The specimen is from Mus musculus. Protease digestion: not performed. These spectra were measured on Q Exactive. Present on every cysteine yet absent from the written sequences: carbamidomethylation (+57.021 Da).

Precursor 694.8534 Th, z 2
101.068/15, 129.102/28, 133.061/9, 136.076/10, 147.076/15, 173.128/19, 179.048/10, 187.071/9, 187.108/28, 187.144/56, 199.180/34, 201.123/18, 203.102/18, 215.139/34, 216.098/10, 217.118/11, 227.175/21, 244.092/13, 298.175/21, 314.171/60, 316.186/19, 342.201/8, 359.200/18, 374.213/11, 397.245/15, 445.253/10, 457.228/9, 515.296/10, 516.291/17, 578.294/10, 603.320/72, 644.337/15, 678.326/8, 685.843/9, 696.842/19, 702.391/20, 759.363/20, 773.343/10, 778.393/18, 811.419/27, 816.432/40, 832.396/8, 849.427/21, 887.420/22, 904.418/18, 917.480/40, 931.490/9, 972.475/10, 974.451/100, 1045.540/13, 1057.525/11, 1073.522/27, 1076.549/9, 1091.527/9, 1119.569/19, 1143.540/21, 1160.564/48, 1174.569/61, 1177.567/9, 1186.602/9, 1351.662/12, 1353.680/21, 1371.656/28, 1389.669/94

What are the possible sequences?
TITVSQDEGVRPS
Reliability: 99%
Not ruled out: nothing close

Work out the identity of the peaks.
y2 203.102
y3 359.200
y5 515.296
y6 644.337
y7 759.363
y8 887.420
y9 974.451
y10 1073.522
y11 1174.569
b2 215.139
b3 316.186
b11 1186.602
b3-H2O 298.175
b4-H2O 397.245
a2 187.144
p-H2O++ 685.843

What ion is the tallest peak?
m/z 974.451: y9, the last 9 residues (SQDEGVRPS), charge 1+.

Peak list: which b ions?
b2, b3 and b11.